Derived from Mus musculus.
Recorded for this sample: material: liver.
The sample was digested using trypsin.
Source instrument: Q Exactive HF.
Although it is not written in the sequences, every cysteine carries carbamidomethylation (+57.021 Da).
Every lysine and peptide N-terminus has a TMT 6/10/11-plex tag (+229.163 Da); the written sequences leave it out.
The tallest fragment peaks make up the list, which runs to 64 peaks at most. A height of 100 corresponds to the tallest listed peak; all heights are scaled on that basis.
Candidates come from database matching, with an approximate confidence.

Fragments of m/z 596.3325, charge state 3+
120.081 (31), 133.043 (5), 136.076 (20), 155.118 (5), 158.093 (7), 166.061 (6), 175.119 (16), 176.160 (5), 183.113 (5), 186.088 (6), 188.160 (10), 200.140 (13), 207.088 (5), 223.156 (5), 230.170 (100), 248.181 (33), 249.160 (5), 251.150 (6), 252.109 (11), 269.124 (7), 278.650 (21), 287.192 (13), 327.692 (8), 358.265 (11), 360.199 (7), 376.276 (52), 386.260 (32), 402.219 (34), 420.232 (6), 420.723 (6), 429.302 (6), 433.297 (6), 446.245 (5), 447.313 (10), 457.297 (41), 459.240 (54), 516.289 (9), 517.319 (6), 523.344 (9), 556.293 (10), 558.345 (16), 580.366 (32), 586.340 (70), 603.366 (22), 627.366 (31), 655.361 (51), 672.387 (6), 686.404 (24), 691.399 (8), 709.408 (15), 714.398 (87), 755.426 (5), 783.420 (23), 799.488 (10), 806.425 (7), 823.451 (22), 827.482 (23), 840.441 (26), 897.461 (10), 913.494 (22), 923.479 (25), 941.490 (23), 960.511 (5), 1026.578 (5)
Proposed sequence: GVAEQLHNEGFK
Conf.: 99%
Formula: C74[13C]8H129N19[15N]2O23
Theoretical neutral mass: 1785.9779 Da
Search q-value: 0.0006
Protein match: Carbamoyl-phosphate synthase [ammonia], mitochondrial (Cps1, Q8C196)
Protein's organism: Mus musculus
Observed mass: 1785.976 Da
Interpreted peaks: 120.08 is imm(F) | 230.17 is whole tag | 287.19 is b1 | 358.27 is a2 | 376.28 is y1 | 386.26 is b2 | 429.30 is a3 | 457.30 is b3 | 523.34 is y2 | 558.35 is a4 | 580.37 is y3 | 586.34 is b4 | 686.40 is a5 | 691.40 is y4-H2O | 709.41 is y4 | 714.40 is b5 | 799.49 is a6 | 806.43 is y5-NH3 | 823.45 is y5 | 827.48 is b6 | 960.51 is y6